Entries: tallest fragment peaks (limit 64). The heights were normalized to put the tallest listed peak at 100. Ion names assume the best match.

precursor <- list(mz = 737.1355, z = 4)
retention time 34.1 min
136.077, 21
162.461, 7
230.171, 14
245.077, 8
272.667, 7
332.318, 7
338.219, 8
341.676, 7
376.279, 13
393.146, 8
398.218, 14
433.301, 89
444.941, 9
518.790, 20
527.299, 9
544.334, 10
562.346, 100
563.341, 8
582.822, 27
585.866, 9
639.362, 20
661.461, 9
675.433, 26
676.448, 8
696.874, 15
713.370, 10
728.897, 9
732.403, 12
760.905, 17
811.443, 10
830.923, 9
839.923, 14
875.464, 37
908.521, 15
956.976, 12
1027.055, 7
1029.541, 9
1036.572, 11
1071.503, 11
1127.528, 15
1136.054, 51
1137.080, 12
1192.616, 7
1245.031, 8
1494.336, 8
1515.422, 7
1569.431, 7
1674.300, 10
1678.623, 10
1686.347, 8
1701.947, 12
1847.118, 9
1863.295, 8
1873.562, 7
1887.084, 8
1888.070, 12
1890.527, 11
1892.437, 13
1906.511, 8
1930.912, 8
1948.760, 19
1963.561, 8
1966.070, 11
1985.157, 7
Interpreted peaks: {"y1": 376.279, "y2": 433.301, "y3": 562.346, "y4": 675.433, "y4²⁺": 338.219, "y11²⁺": 713.370, "b4²⁺": 341.676, "b5²⁺": 398.218, "b6": 908.521, "b7": 1036.572, "b7²⁺": 518.790, "b8²⁺": 582.822, "b9²⁺": 639.362, "b10²⁺": 696.874, "b11²⁺": 760.905, "b12²⁺": 811.443, "b14²⁺": 875.464, "b15²⁺": 956.976, "b18²⁺": 1136.054, "y3-H2O": 544.334, "y3-H2O²⁺": 272.667, "b13-H2O²⁺": 830.923, "b18-NH3²⁺": 1127.528, "internal DE": 245.077, "internal YND": 393.146, "Y immonium": 136.077, "whole tag": 230.171}
ID: (+229.16)-EHGELLQQIDQTGAYNDEIEGK(+229.16)
Confidence in the match: confident
Next best: none
Molecular formula: C121[13C]8H203N31[15N]2O45; Calculated monoisotopic mass: 2944.4820 Da; Precursor error: +10.5 ppm; Cleavages seen: 15 of 21; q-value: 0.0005; Measured neutral mass: 2944.513 Da; Order taken from the database: E1-E4, G13-A14, N16-E18

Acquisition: Digestion protease: trypsin. MS2 fragmentation method: HCD.